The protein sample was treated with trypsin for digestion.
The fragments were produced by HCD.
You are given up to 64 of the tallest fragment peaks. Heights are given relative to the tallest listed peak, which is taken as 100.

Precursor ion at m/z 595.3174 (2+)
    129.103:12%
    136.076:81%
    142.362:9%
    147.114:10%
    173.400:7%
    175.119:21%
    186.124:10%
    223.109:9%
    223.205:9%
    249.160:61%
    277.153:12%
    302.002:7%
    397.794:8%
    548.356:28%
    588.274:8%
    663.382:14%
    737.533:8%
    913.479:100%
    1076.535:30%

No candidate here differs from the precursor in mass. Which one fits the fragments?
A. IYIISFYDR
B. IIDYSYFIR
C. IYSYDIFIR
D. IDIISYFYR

IYSYDIFIR (C). Matching b and y ions: 4 for A, 2 for B, 6 for C and 2 for D.

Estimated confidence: very strong
Fragment assignments:
175.119,y1
548.356,y4
663.382,y5
913.479,y7
1076.535,y8
277.153,b2
249.160,a2
136.076,Imm-Y